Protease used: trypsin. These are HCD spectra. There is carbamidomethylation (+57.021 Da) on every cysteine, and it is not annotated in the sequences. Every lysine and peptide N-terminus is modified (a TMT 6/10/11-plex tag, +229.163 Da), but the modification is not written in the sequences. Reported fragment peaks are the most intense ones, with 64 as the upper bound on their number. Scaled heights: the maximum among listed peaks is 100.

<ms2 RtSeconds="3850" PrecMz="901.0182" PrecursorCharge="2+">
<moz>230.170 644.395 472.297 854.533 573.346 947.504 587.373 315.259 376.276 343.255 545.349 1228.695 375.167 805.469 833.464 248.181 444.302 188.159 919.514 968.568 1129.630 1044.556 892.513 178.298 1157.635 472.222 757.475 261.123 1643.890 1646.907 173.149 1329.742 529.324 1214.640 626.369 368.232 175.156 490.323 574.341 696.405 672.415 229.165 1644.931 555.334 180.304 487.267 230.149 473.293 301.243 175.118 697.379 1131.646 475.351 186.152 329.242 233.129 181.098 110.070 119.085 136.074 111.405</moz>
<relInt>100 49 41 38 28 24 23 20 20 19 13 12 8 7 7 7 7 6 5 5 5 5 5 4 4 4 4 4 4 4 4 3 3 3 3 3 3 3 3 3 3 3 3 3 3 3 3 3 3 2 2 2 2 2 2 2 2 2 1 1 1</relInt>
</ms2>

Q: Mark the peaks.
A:
376.276: y1 +K
490.323: y2 +N
587.373: y3 +P
644.395: y4 +G
757.475: y5 +L
854.533: y6 +P
968.568: y7 +N
1131.646: y8 +Y
1228.695: y9 +P
1329.742: y10 +T
343.255: b1 +I
472.297: b2 +E
573.346: b3 +T
833.464: b5 +PY
947.504: b6 +N
1044.556: b7 +P
1157.635: b8 +L
473.293: y2-NH3
555.334: b3-H2O
315.259: a1
444.302: a2
545.349: a3
805.469: a5
919.514: a6
892.513: precursor-NH3++
233.129: int PY-CO
261.123: int PY
375.167: int PYN
472.222: int PYNP
136.074: imm(Y)
230.170: whole tag

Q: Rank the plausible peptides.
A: IETPYNPLGPNK - 99%

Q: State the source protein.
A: 4632419I22Rik protein (Brip1os, Q6NXM5, Mus musculus), residues 230 to 241.